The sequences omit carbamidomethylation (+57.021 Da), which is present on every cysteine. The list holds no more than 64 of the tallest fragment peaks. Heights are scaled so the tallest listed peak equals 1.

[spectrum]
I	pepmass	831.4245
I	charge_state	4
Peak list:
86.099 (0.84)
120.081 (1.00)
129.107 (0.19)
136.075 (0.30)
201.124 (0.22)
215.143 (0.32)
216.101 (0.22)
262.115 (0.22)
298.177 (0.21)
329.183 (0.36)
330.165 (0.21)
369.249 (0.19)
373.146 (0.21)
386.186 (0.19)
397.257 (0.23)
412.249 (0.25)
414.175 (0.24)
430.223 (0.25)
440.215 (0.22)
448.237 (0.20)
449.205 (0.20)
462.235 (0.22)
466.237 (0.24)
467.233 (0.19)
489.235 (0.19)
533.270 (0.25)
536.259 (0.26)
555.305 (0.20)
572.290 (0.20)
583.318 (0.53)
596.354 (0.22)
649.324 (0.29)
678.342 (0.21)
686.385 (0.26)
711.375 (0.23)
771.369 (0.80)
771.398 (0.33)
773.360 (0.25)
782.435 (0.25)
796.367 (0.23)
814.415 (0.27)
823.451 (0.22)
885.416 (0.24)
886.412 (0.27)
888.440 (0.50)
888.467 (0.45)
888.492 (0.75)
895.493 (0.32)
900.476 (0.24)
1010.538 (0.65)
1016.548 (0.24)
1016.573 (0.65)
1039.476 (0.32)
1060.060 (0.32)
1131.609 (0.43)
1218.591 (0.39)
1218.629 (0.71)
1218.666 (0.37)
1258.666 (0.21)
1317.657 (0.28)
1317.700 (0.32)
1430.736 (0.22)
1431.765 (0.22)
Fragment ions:
448.237  y3 +CIR
678.342  y5 +TE
888.467  y7 +PL
1016.548  y8 +K
1131.609  y9 +D
1218.629  y10 +S
1317.700  y11 +V
823.451  y14^2 +SQL
1010.538  y18^2
1060.060  y19^2 +V
572.290  b5
430.223  y3-H2O
771.398  y13-NH3^2
814.415  y14-H2O^2
1039.476  b11-H2O
215.143  a2
329.183  LSQ internal
86.099  L/I immonium
120.081  F immonium
Sequence: EIIDTNGAGDAFVGGFLSQLVSDKPLTECIR (0.90)
Chemical formula: C145H232N38O49S; Precursor mass error: +4.1 ppm; Matched intensity: 38%; Bonds covered: 11 of 30; Protein: Adenosine kinase (ADK, P55263); Protein's organism: Homo sapiens; Order taken from the database: E1-T5, N6-F12, G14-L17, S18-L20, P25-L26, T27-E28, C29-R31

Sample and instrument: The biological source of the sample is Homo sapiens. Cleaved with trypsin. MS/MS acquired on TripleTOF 5600.